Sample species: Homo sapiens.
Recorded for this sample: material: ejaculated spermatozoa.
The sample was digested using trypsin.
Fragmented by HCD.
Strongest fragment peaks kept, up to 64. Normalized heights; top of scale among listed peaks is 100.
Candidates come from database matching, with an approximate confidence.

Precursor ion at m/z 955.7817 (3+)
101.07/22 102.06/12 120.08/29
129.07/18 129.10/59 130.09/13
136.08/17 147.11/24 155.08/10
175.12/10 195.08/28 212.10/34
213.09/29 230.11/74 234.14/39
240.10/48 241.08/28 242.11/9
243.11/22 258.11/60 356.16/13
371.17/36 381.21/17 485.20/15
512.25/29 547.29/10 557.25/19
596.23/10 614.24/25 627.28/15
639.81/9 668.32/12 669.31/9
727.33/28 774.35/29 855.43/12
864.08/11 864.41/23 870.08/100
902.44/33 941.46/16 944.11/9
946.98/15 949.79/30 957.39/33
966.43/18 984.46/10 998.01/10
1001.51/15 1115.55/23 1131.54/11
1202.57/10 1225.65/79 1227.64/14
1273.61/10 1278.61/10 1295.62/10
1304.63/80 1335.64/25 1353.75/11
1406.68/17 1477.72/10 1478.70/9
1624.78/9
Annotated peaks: 870.08 [y23+++], 1304.63 [y23++], 230.11 [a2], 258.11 [b2], 129.10 [y1-H2O], 240.10 [b2-H2O], 234.14 [y2], 902.44 [y7], 949.79 [precursor-H2O+++], 512.25 [y4], 774.35 [y6], 120.08 [imm F], 241.08 [b2-NH3], 1335.64 [y11], 614.24 [PGSNEE internal], 147.11 [y1], 1115.55 [y9], 101.07 [a1], 129.07 [AG internal], 381.21 [y3], 136.08 [imm Y], 1406.68 [y12], 941.46 [y16++], 1001.51 [y8], 485.20 [PGSNE internal], 627.28 [y5], 356.16 [PGSN internal], 130.09 [y1-NH3], 668.32 [y11++], 102.06 [imm E], 1295.62 [y23-H2O++], 998.01 [y17++], 596.23 [b6-NH3], 1278.61 [y10], 1477.72 [y13], 155.08 [PG internal], 242.11 [PGS internal], 639.81 [y10++], 1624.78 [y14]
Candidate sequences:
1) QEPGSNEEIKEFAAGYNVKFDMFSK [0.99]
Chemical formula: C128H189N31O42S | Intensity explained: 67% | Cleavages seen: 17 of 24 | Organism: Homo sapiens